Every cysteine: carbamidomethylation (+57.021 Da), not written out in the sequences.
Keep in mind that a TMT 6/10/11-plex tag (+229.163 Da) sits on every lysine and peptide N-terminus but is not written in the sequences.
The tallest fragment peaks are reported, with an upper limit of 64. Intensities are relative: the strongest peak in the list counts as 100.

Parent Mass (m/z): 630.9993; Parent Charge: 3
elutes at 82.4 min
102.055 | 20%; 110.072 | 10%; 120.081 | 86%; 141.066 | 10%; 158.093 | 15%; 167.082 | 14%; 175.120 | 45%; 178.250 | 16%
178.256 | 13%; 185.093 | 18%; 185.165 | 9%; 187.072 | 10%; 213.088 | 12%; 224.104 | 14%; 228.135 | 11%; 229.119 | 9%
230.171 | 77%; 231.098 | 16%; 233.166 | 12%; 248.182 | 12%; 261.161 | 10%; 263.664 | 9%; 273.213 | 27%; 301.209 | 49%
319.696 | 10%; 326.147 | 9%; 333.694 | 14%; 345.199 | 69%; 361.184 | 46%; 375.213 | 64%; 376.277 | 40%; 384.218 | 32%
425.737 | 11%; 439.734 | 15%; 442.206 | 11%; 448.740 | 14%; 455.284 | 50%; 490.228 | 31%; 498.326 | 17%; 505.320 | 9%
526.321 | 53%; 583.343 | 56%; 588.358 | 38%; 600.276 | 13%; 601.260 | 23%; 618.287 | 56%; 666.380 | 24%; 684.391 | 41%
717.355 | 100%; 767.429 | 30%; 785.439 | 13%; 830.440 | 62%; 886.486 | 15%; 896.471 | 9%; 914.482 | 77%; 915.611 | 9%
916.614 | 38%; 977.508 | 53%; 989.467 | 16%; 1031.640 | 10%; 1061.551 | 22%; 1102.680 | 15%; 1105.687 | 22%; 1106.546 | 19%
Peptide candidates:
* APGAGTTEFLVQEGER | very strong, 99%
Chemical formula: C79[13C]4H132N21[15N]O28 | Calculated mass: 1889.9686 Da | Share of listed intensity explained: 67% | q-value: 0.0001 | Protein match: RND related barrel-sandwich hybrid domain-containing protein (Dhaf_4048, B8FT42) | Position in protein: 72-87 | Taxon: Desulfitobacterium hafniense | Precursor neutral mass: 1889.976 Da | Stretches of unproven order: P2-G3, G14-E15
Explained peaks: 175.120 is y1 | 361.184 is y3 | 490.228 is y4 | 618.287 is y5 | 717.355 is y6 | 830.440 is y7 | 977.508 is y8 | 1106.546 is y9 | 301.209 is b1 | 455.284 is b3 | 526.321 is b4 | 583.343 is b5 | 684.391 is b6 | 785.439 is b7 | 914.482 is b8 | 1061.551 is b9 | 158.093 is y1-NH3 | 600.276 is y5-H2O | 601.260 is y5-NH3 | 666.380 is b6-H2O | 767.429 is b7-H2O | 896.471 is b8-H2O | 273.213 is a1 | 498.326 is a4 | 886.486 is a8 | 187.072 is internal-EG | 213.088 is internal-TE-H2O | 228.135 is internal-VQ | 231.098 is internal-TE | 233.166 is internal-FL-CO | 261.161 is internal-FL | 102.055 is immonium E | 120.081 is immonium F | 230.171 is intact tag

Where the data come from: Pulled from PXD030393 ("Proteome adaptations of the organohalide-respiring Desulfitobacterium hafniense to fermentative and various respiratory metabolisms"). Species of origin: Desulfitobacterium hafniense DCB-2. Sample conditions: strain: DCB-2; material: cells; extract: OFF-Gel peptide fraction; fraction: 01. Peptides were generated by digestion with trypsin. Instrument: Orbitrap Fusion Lumos; fragmentation: HCD.